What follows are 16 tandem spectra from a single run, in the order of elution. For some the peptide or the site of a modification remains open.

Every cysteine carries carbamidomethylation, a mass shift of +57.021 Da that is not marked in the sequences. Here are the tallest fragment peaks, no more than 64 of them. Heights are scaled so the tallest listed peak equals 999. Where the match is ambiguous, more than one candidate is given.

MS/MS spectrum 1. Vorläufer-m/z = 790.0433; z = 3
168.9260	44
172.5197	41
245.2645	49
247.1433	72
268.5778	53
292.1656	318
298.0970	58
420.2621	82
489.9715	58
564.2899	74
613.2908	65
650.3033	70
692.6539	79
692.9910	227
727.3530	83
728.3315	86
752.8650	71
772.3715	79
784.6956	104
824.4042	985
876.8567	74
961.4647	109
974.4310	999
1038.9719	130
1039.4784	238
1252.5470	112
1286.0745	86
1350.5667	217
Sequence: KYKPVCNQVECHPYFNQR as its M+1 isotope [90%]
Formula: C104H155N31O29S2; Cleavages seen: 6 of 17; Neutral mass: 2367.108 Da (M+1 peak)
Assigned peaks: 292.1656 b2 | 298.0970 int CH | 420.2621 b3 | 564.2899 y4 | 692.6539 y16+++ | 692.9910 y16+++ M+1 | 727.3530 y5 | 824.4042 y6 | 961.4647 y7 | 974.4310 y15++

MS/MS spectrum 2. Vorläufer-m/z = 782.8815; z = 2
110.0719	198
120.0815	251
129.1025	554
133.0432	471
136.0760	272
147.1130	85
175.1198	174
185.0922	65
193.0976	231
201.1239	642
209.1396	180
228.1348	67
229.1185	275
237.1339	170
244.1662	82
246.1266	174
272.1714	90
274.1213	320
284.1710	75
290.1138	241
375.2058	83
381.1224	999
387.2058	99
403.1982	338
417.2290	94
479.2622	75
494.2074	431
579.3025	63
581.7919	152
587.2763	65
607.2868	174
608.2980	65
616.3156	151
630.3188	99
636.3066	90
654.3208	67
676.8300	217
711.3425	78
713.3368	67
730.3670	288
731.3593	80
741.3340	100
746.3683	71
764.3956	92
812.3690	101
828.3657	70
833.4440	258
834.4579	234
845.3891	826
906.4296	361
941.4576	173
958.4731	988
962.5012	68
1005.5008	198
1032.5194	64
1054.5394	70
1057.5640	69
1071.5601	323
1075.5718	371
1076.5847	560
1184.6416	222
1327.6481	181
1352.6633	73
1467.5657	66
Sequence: GYCLIIN[+0.9840]NHNFAK [80%]; or GYCLIINN[+0.9840]HNFAK [20%]
The peaks do not settle the modification site.
Neutral mass: 1563.748 Da
Assigned peaks, taking the likeliest candidate: 110.0719 imm. H | 120.0815 imm. F | 129.1025 y1-H2O | 133.0432 imm. C(cam) | 136.0760 imm. Y | 147.1130 y1 | 193.0976 a2 | 201.1239 y2-NH3 | 229.1185 int IN[+0.9840] | 246.1266 int CL-CO | 274.1213 int CL | 381.1224 b3 | 387.2058 int CLI | 479.2622 y4 | 494.2074 b4 | 607.2868 b5 | 616.3156 y5 | 713.3368 y6-NH3 | 730.3670 y6 | 828.3657 y7-NH3 | 845.3891 y7 | 941.4576 y8-NH3 | 958.4731 y8 | 1054.5394 y9-NH3 | 1071.5601 y9 | 1184.6416 y10 | 1327.6481 y11-NH3

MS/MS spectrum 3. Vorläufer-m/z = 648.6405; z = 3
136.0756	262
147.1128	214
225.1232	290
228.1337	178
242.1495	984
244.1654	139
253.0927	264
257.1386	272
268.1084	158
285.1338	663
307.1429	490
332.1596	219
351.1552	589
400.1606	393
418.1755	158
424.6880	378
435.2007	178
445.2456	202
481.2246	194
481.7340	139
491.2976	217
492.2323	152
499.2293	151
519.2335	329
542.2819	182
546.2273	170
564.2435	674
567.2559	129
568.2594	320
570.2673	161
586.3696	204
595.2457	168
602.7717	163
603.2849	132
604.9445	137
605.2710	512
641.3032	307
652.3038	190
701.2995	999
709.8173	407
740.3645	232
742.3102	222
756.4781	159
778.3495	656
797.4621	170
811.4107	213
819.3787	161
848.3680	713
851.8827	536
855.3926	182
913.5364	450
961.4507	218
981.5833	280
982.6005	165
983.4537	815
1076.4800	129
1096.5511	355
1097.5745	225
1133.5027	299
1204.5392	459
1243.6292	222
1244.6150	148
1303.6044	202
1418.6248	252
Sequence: LQFHDVAGDIFHQ[+0.9840]QCK [95%]; or LQFHDVAGDIFHQQ[+0.9840]CK [5%]
The peaks do not settle the modification site.
Formula: C86H126N24O26S; Cleavages seen: 14 of 15; Neutral mass: 1942.900 Da
Assigned peaks, taking the likeliest candidate: 147.1128 y1 | 225.1232 b2-NH3 | 228.1337 int VAG | 242.1495 b2 | 253.0927 int HD | 257.1386 int FH-CO | 285.1338 int FH | 307.1429 y2 | 351.1552 y5++ | 400.1606 int FHD | 418.1755 y3-NH3 | 424.6880 y6++ | 435.2007 y3 | 481.2246 y7++ | 492.2323 b9++ | 499.2293 int FHDV | 519.2335 y13+++ | 564.2435 y4 | 567.2559 y9++ | 568.2594 y14+++ | 602.7717 y10++ | 641.3032 b5 | 652.3038 y11++ | 701.2995 y5 | 709.8173 y12++ | 740.3645 b6 | 778.3495 y13++ | 811.4107 b7 | 819.3787 b14++ | 848.3680 y6 | 851.8827 y14++ | 961.4507 y7 | 983.4537 b9 | 1076.4800 y8 | 1096.5511 b10 | 1133.5027 y9 | 1204.5392 y10 | 1303.6044 y11 | 1418.6248 y12

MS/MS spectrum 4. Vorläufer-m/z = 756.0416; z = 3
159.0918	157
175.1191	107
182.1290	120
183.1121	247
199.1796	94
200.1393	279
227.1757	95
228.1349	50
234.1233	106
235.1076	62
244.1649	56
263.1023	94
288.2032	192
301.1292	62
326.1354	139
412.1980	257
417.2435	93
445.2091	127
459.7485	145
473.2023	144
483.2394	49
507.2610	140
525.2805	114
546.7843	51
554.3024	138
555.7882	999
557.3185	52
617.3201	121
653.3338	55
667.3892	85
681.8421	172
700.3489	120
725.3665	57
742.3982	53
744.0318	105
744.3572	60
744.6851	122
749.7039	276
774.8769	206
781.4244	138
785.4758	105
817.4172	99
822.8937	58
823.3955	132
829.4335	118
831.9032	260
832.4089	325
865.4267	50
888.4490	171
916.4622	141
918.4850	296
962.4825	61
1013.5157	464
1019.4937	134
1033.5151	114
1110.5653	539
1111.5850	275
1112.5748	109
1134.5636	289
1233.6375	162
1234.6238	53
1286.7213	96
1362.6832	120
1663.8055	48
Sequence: QVDFLNWEVTDHNLHELR as its M+1 isotope [90%]
Formula: C101H149N29O31; Cleavages seen: 15 of 17; Neutral mass: 2265.103 Da (M+1 peak)
Assigned peaks: 159.0918 imm. W | 175.1191 y1 | 200.1393 a2 | 228.1349 b2 | 235.1076 int DF-CO | 263.1023 int DF | 288.2032 y2 | 301.1292 int NW | 326.1354 b3-NH3 | 417.2435 y3 | 459.7485 y7++ | 473.2023 b4-NH3 | 554.3024 y4 | 617.3201 y10++ | 667.3892 y5 | 681.8421 y11++ | 749.7039 precursor-H2O+++ | 774.8769 y12++ | 781.4244 y6 | 822.8937 y13-H2O++ | 823.3955 y13-NH3++ | 831.9032 y13++ | 832.4089 y13++ M+1 | 888.4490 y14++ | 918.4850 y7 | 1019.4937 y16++ | 1033.5151 y8 | 1134.5636 y9 | 1233.6375 y10 | 1362.6832 y11

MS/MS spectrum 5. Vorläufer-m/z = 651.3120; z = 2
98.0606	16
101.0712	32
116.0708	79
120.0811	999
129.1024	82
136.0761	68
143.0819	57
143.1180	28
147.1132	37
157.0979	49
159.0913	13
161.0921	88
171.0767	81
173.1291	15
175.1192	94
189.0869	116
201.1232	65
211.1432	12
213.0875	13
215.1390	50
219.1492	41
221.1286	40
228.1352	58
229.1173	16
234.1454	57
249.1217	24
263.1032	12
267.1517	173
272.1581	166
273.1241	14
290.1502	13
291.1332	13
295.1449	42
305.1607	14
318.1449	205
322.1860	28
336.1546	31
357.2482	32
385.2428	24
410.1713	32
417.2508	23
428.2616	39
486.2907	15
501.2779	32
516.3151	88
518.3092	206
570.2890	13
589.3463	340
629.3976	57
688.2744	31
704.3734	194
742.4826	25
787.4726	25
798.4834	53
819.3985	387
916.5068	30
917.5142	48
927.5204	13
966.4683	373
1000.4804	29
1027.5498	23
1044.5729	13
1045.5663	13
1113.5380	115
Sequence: STFFDDAPVFR [99%]
Formula: C61H84N14O18; Cleavages seen: 8 of 10; Neutral mass: 1300.609 Da
Assigned peaks: 120.0811 imm. F | 161.0921 a2 | 171.0767 b2-H2O | 175.1192 y1 | 189.0869 b2 | 221.1286 int TF-CO | 249.1217 int TF | 263.1032 int FD | 267.1517 int FF-CO | 295.1449 int FF | 305.1607 y2-NH3 | 318.1449 b3-H2O | 322.1860 y2 | 336.1546 b3 | 410.1713 int FFD | 501.2779 y4-NH3 | 518.3092 y4 | 589.3463 y5 | 704.3734 y6 | 819.3985 y7 | 966.4683 y8 | 1113.5380 y9

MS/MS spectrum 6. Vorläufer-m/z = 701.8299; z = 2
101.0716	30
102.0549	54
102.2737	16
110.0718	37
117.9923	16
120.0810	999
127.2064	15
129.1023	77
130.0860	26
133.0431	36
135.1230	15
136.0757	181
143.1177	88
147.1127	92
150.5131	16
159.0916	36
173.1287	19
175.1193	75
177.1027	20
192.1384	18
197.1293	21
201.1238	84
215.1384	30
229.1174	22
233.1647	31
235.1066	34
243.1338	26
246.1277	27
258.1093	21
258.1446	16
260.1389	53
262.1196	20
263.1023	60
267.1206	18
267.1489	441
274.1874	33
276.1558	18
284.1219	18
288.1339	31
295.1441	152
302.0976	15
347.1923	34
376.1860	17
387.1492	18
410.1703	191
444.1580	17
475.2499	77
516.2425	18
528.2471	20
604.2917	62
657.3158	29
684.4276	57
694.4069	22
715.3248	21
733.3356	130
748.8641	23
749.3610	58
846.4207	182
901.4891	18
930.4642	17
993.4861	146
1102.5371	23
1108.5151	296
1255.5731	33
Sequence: FFDFLEEQAEK [99%]
Formula: C66H91N13O21; Cleavages seen: 10 of 10; Neutral mass: 1401.645 Da
Assigned peaks: 101.0716 imm. Q | 102.0549 imm. E | 120.0810 imm. F | 129.1023 y1-H2O | 130.0860 y1-NH3 | 147.1127 y1 | 215.1384 int LE-CO | 235.1066 int FD-CO | 243.1338 int LE | 258.1093 int EQ | 258.1446 y2-H2O | 263.1023 int FD | 267.1489 a2 | 276.1558 y2 | 295.1441 b2 | 347.1923 y3 | 376.1860 int DFL | 387.1492 int EEQ | 410.1703 b3 | 475.2499 y4 | 604.2917 y5 | 715.3248 y6-H2O | 733.3356 y6 | 846.4207 y7 | 993.4861 y8 | 1108.5151 y9 | 1255.5731 y10

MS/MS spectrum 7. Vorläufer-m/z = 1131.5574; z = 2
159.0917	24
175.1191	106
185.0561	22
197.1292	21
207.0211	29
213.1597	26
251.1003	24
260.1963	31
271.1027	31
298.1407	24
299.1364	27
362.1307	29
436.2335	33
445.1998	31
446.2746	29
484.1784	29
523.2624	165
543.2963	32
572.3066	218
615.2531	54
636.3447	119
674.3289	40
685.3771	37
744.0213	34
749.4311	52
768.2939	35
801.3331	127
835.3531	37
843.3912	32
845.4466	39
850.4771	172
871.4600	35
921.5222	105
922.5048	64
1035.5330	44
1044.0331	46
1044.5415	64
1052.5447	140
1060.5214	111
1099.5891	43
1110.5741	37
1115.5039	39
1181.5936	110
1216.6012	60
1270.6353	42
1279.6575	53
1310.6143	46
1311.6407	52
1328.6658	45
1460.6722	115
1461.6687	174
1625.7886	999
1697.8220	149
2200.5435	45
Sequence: VFDFKLSDEEMATILSFNR [99%]
Formula: C102H156N24O32S; Cleavages seen: 10 of 18; Neutral mass: 2261.100 Da
Assigned peaks: 175.1191 y1 | 436.2335 y3 | 523.2624 y4 | 636.3447 y5 | 749.4311 y6 | 850.4771 y7 | 921.5222 y8 | 1035.5330 y9-NH3 | 1052.5447 y9 | 1181.5936 y10 | 1625.7886 y14

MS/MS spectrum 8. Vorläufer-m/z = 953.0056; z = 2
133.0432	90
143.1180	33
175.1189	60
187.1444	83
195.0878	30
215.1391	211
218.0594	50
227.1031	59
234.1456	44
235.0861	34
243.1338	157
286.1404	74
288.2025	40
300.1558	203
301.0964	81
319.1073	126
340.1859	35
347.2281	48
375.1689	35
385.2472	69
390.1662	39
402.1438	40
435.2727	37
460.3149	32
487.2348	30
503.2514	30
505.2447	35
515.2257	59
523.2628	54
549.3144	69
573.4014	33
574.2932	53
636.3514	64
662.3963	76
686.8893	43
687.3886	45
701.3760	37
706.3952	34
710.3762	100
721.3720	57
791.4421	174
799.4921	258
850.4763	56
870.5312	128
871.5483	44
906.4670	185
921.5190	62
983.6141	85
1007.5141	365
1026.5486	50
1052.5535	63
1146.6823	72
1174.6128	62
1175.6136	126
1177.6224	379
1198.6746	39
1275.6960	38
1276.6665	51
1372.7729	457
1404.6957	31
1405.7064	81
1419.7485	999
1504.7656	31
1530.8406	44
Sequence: LESRLEGLTDEINFLR [99%]
Formula: C83H137N23O28; Cleavages seen: 11 of 15; Neutral mass: 1903.997 Da
Assigned peaks: 175.1189 y1 | 215.1391 a2 | 243.1338 b2 | 288.2025 y2 | 300.1558 int LEG | 435.2727 y3 | 549.3144 y4 | 662.3963 y5 | 701.3760 y12-H2O++ | 710.3762 y12++ | 791.4421 y6 | 906.4670 y7 | 1007.5141 y8 | 1177.6224 y10 | 1419.7485 y12

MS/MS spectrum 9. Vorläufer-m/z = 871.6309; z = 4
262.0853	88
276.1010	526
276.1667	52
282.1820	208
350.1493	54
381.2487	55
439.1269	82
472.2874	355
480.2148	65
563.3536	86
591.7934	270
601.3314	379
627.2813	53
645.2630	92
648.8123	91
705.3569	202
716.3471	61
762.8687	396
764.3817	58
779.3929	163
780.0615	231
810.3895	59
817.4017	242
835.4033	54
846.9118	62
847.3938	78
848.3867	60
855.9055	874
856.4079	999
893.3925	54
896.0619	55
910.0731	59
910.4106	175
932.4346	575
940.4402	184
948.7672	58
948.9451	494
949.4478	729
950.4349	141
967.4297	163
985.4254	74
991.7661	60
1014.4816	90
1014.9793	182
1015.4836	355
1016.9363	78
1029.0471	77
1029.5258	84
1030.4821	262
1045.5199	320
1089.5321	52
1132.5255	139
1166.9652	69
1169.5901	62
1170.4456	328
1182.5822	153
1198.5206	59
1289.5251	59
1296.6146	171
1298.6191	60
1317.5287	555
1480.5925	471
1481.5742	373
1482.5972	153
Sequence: [+42.0106]-QIYCMTHDEGFYWWDLNHLDTDEPVTR [99%]
Formula: C156H215N39O49S2; Cleavages seen: 15 of 26; Neutral mass: 3482.494 Da
Assigned peaks: 276.1667 y2 | 350.1493 int YW | 472.2874 y4 | 591.7934 y10++ | 601.3314 y5 | 648.8123 y11++ | 705.3569 y12++ | 716.3471 y6 | 762.8687 y13++ | 817.4017 y7 | 846.9118 y14-H2O++ | 847.3938 y14-NH3++ | 855.9055 y14++ | 856.4079 y14++ M+1 | 932.4346 y8 | 940.4402 y15-NH3++ | 948.9451 y15++ | 949.4478 y15++ M+1 | 1030.4821 y16++ | 1045.5199 y9 | 1132.5255 y18++ | 1182.5822 y10 | 1296.6146 y11

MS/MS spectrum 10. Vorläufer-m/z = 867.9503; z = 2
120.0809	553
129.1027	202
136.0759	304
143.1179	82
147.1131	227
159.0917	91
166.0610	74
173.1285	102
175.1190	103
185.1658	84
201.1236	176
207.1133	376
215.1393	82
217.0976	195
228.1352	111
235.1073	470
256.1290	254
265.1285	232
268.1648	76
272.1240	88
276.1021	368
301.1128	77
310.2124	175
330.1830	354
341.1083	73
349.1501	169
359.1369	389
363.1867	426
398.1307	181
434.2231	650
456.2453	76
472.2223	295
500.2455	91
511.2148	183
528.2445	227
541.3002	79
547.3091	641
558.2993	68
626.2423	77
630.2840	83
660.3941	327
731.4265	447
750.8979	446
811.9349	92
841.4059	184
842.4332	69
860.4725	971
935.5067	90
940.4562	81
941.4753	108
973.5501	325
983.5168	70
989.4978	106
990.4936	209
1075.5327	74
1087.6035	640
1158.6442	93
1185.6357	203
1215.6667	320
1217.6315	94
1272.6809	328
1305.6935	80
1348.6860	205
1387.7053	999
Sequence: FSLN[+0.9840]GGANIEAIIASEK [99%]
Formula: C76H123N19O27; Cleavages seen: 14 of 16; Neutral mass: 1733.886 Da
Assigned peaks: 120.0809 imm. F | 129.1027 y1-H2O | 147.1131 y1 | 173.1285 int SL-CO | 201.1236 int SL | 207.1133 a2 | 217.0976 b2-H2O | 228.1352 int NI | 235.1073 b2 | 301.1128 int N[+0.9840]GGA | 330.1830 b3-H2O | 363.1867 y3 | 434.2231 y4 | 547.3091 y5 | 630.2840 b7-H2O | 660.3941 y6 | 731.4265 y7 | 750.8979 y15++ | 860.4725 y8 | 973.5501 y9 | 1087.6035 y10 | 1158.6442 y11 | 1215.6667 y12 | 1272.6809 y13 | 1387.7053 y14

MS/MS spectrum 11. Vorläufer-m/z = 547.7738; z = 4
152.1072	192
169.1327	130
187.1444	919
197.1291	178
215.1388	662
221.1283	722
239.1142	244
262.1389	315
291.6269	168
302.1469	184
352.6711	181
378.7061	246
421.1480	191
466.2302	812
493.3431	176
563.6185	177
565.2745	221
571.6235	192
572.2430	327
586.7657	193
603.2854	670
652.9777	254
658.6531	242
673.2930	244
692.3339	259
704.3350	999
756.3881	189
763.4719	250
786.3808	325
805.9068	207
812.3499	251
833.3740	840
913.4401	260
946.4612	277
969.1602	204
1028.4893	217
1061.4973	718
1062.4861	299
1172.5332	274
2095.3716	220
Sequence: LTFDTHALVQDLETHGFDK as its M+1 isotope [90%]
Formula: C98H147N25O32; Cleavages seen: 10 of 18; Neutral mass: 2187.066 Da (M+1 peak)
Assigned peaks: 187.1444 a2 | 197.1291 b2-H2O | 215.1388 b2 | 239.1142 int TH | 262.1389 y2 | 302.1469 y5++ | 352.6711 y6++ | 466.2302 y4 | 586.7657 y10-NH3++ | 603.2854 y5 | 704.3350 y6 | 786.3808 b7 | 833.3740 y7 | 913.4401 y16++ | 946.4612 y8 | 1028.4893 y18-H2O++ | 1061.4973 y9 | 1172.5332 y10-NH3

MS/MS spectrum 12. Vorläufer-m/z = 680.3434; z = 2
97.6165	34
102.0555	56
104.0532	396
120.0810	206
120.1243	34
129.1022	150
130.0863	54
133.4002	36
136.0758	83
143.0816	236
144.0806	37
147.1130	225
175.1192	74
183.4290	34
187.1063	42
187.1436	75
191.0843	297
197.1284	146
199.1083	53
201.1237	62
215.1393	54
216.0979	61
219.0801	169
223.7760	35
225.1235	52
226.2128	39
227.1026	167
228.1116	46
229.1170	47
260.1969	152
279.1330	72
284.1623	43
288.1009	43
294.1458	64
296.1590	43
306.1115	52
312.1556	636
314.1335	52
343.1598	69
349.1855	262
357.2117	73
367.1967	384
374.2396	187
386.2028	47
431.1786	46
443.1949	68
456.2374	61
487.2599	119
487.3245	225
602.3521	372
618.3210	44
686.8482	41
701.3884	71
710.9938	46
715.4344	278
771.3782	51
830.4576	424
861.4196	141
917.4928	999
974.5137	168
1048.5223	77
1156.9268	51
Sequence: [-17.0265]-QISMSDIDLNLK [99%]
Formula: C58H98N14O21S; Cleavages seen: 10 of 11; Neutral mass: 1358.672 Da
Assigned peaks: 104.0532 imm. M | 129.1022 y1-H2O | 130.0863 y1-NH3 | 147.1130 y1 | 191.0843 int SM-CO | 197.1284 a2 | 201.1237 int IS | 219.0801 int SM | 225.1235 b2 | 229.1170 int DI | 260.1969 y2 | 284.1623 a3 | 288.1009 int SMS-H2O | 294.1458 b3-H2O | 306.1115 int SMS | 312.1556 b3 | 343.1598 int DLN | 357.2117 y3-NH3 | 374.2396 y3 | 431.1786 int SDID | 443.1949 b4 | 487.3245 y4 | 602.3521 y5 | 715.4344 y6 | 830.4576 y7 | 917.4928 y8

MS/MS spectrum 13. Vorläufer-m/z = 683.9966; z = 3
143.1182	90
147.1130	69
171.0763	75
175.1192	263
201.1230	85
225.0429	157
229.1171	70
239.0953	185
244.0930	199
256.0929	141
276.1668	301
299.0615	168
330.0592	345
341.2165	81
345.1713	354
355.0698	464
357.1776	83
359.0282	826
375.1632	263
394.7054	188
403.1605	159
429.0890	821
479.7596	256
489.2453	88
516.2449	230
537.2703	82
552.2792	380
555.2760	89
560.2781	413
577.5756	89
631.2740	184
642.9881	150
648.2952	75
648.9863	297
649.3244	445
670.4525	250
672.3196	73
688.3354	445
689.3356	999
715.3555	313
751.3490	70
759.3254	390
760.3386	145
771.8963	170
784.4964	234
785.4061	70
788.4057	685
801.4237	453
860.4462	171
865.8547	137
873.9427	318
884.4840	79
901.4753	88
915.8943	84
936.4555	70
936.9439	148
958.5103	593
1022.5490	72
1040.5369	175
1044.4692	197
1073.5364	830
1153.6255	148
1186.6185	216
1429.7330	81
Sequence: [+42.0106]-M[+15.9949]NGFIDQIDGIVHFETR [99%]
Formula: C90H136N24O29S; Cleavages seen: 11 of 16; Neutral mass: 2048.968 Da
Assigned peaks: 175.1192 y1 | 201.1230 int ID-CO | 229.1171 int ID | 244.0930 int DQ | 276.1668 y2 | 345.1713 y5++ | 357.1776 int IDQ | 394.7054 y6++ | 479.7596 y8++ | 537.2703 y9++ | 552.2792 y4 | 649.3244 y11-NH3++ | 689.3356 y5 | 715.3555 y12++ | 771.8963 y13++ | 788.4057 y6 | 873.9427 y15++ | 958.5103 y8 | 1073.5364 y9 | 1186.6185 y10

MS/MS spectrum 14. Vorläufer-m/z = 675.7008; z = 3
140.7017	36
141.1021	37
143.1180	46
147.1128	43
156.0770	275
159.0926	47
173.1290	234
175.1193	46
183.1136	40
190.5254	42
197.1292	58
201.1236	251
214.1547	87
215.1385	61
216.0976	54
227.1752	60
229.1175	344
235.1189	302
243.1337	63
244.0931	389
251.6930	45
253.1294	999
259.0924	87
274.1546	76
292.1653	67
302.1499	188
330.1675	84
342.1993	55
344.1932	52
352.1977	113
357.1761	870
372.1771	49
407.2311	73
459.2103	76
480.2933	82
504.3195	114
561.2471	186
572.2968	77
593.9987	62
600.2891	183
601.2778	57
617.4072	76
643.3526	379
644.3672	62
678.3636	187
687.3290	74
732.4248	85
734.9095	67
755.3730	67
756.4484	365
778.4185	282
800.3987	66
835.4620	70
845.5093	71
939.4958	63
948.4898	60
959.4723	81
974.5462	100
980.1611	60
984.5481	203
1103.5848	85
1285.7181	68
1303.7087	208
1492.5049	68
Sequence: IDQISIEELDIIYKVPH [99%]
Formula: C93H149N21O29; Cleavages seen: 12 of 16; Neutral mass: 2024.081 Da
Assigned peaks: 156.0770 y1 | 197.1292 int VP | 201.1236 a2 | 215.1385 int IE-CO | 216.0976 int DQ-CO | 227.1752 int II | 229.1175 b2 | 235.1189 y2-H2O | 243.1337 int IE | 244.0931 int DQ | 253.1294 y2 | 259.0924 int EE | 292.1653 int YK | 330.1675 int SIE | 342.1993 int LDI | 352.1977 y3 | 357.1761 b3 | 372.1771 int IEE | 459.2103 int SIEE | 480.2933 y4 | 504.3195 int IYKV | 643.3526 y5 | 678.3636 y11++ | 734.9095 y12++ | 756.4484 y6 | 778.4185 y13++ | 984.5481 y8

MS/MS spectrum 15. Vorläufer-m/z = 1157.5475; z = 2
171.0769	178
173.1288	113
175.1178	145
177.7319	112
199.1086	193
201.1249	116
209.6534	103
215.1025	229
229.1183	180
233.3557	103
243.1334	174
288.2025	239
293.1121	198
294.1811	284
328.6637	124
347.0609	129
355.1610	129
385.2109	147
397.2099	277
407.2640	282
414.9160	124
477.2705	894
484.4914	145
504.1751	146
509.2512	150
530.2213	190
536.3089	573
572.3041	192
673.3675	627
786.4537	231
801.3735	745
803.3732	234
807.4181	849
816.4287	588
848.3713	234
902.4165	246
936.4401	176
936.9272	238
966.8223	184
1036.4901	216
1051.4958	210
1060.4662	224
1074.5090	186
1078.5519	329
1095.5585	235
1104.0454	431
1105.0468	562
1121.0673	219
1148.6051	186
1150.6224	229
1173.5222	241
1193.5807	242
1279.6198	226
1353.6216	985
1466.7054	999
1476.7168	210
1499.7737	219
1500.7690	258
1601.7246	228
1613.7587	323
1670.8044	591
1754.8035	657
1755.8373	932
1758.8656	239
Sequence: VDLNSNGFICDYELHELFK as its M+1 isotope [70%]; or VDLNSN[+0.9840]GFICDYELHELFK [20%]
Neutral mass: 2313.080 Da (M+1 peak)
Assigned peaks, taking the likeliest candidate: 215.1025 b2 | 294.1811 y2 | 407.2640 y3 | 536.3089 y4 | 673.3675 y5 | 786.4537 y6 | 936.4401 y15++ | 1078.5519 y8 | 1193.5807 y9 | 1353.6216 y10 | 1466.7054 y11 | 1613.7587 y12 | 1670.8044 y13

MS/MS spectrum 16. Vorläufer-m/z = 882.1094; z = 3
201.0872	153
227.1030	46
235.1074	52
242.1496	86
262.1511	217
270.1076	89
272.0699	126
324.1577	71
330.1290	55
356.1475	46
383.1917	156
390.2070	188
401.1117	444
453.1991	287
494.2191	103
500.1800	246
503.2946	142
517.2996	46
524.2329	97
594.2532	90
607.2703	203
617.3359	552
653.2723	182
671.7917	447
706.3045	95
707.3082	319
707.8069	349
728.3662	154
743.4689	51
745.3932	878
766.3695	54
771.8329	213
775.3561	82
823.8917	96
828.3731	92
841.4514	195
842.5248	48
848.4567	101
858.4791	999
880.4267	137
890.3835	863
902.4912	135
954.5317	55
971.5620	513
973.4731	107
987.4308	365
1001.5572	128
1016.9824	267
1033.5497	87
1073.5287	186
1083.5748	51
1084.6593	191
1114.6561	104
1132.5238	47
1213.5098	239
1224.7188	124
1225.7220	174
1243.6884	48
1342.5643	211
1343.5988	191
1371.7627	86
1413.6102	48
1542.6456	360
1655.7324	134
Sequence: CVLGPHQDPPEEAELLLQNLQSR as its M+1 isotope [85%]
Formula: C113H183N33O38S; Cleavages seen: 7 of 22; Neutral mass: 2643.306 Da (M+1 peak)
Assigned peaks: 201.0872 int EA | 227.1030 int PE | 242.1496 int LQ | 262.1511 y2 | 324.1577 int PPE | 330.1290 int EEA | 356.1475 int PEE | 390.2070 y3 | 453.1991 int PPEE | 494.2191 b9-NH3++ | 503.2946 y4 | 524.2329 int PPEEA | 607.2703 b11-NH3++ | 617.3359 y5 | 671.7917 b12-NH3++ | 707.3082 b13-NH3++ | 707.8069 b13-NH3++ M+1 | 728.3662 y6-NH3 | 745.3932 y6 | 771.8329 b14-NH3++ | 775.3561 b7-NH3 | 828.3731 b15-NH3++ | 841.4514 y7-NH3 | 858.4791 y7 | 890.3835 b8-NH3 | 954.5317 y8-NH3 | 971.5620 y8 | 987.4308 b9-NH3 | 1342.5643 b12-NH3 | 1413.6102 b13-NH3 | 1542.6456 b14-NH3 | 1655.7324 b15-NH3

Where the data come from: The sample is from Homo sapiens. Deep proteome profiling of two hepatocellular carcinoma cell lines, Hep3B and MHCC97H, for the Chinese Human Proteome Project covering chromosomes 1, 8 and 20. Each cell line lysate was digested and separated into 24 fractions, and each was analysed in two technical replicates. Sample details: run type: fraction series; strain: MHCC97H; material: cells; health: hepatocellular carcinoma; method: Q Exactive, data-dependent LC-MS/MS; fraction: fraction 8. Acquired with HCD fragmentation.